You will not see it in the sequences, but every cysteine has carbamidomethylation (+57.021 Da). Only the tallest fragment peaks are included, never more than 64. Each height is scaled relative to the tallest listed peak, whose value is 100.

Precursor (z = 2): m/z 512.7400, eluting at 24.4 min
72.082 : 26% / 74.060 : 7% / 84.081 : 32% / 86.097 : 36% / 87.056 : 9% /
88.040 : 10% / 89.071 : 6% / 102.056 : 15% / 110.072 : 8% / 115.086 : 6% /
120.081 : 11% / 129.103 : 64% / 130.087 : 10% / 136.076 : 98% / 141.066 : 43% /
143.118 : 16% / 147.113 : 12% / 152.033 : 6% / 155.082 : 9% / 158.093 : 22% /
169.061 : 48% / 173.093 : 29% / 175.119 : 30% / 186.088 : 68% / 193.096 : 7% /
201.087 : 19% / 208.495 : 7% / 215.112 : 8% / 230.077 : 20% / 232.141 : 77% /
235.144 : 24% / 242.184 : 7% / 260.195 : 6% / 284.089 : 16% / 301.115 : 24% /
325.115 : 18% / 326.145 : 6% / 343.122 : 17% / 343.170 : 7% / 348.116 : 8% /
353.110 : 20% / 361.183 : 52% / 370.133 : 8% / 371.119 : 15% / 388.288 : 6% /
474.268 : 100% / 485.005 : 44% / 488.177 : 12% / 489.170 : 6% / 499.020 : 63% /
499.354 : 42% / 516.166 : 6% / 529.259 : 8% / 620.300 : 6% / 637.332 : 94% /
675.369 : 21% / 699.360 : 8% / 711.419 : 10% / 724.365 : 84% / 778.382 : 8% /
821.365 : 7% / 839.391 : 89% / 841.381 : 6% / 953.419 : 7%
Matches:
* ANDSYLEGR, probability 99%
Mods: none | Calculated mass: 1023.4621 Da | Mass error: +3.2 ppm | Observed mass: 1023.465 Da
Marked peaks: 175.119 [y1], 232.141 [y2], 361.183 [y3], 474.268 [y4], 637.332 [y5], 724.365 [y6], 839.391 [y7], 186.088 [b2], 301.115 [b3], 215.112 [y2-NH3], 343.170 [y3-H2O], 620.300 [y5-NH3], 169.061 [b2-NH3], 284.089 [b3-NH3], 370.133 [b4-H2O], 371.119 [b4-NH3], 158.093 [a2], 230.077 [ND internal], 86.097 [Imm-L/I], 87.056 [Imm-N], 88.040 [Imm-D], 102.056 [Imm-E], 136.076 [Imm-Y]

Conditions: Sampled organism(s): Burkholderia sp. H5.7(2011). The sample: strain: SRS-46; genome: SAMN08567954; material: cells; treatment: untreated (no uranium); dose: 0 µM uranium; time: 1 day; medium: 4 M medium with 0.04% yeast extract. Enzymatic digestion was performed using trypsin. The instrument was Q Exactive.